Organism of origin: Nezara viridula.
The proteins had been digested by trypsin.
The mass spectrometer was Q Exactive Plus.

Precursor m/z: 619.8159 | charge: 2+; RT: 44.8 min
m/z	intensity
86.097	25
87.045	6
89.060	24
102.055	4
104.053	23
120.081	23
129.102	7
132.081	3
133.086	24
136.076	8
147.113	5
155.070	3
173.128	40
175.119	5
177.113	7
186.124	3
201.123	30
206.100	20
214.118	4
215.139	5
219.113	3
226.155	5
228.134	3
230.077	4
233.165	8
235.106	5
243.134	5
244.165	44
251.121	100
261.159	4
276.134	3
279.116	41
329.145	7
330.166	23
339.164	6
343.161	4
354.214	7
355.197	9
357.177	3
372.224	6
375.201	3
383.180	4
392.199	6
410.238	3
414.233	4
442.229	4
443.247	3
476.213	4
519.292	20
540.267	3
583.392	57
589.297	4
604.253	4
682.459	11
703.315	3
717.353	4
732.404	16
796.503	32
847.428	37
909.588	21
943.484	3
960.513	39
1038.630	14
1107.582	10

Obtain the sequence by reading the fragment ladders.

Converting the precursor at m/z 619.8159 (2+) to neutral mass gives 1237.617 Da.

With water plus a proton (19.018) as the starting point, the y ladder from the C-terminus reads:
y1 147.113: +128.095 = K
y2 244.165: +97.052 = P
y3 372.224: +128.059 = Q
y4 519.292: +147.068 = F
y6 732.404: +213.112 = a gap that could be G + R, or N + V
y7 847.428: +115.024 = D
y8 960.513: +113.085 = L/I
y9 1107.582: +147.069 = F
Subtracting the last y ion from MH+: 131.04 = M

The b-ion series, read from the N-terminus, with a start of 1.007 (one proton):
b2 279.116: +278.109 = a gap that could be D + Y, or F + M
b3 392.199: +113.083 = L/I

Combined: MFLD(213.112 Da)FQPK. These steps give only the mass of each gap. Any L could be I.

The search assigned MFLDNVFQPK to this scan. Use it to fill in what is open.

NV accounts for the 213.112 gap (calc. 213.111).
Calculated mass 1237.617 Da; observed 1237.617 Da.

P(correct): 0.99
Fragment matches: 86.097 = imm(L/I) | 104.053 = imm(M) | 120.081 = imm(F) | 129.102 = y1-H2O | 147.113 = y1 | 186.124 = int. NV-CO | 214.118 = int. NV | 226.155 = y2-H2O | 230.077 = int. DN | 233.165 = int. FL-CO | 244.165 = y2 | 251.121 = a2 | 261.159 = int. FL | 276.134 = int. FQ | 279.116 = b2 | 329.145 = int. DNV | 343.161 = int. LDN | 354.214 = y3-H2O | 355.197 = y3-NH3 | 372.224 = y3 | 375.201 = int. VFQ | 392.199 = b3 | 442.229 = int. LDNV | 476.213 = int. DNVF | 519.292 = y4 | 703.315 = b6-NH3 | 732.404 = y6 | 847.428 = y7 | 943.484 = y8-NH3 | 960.513 = y8 | 1107.582 = y9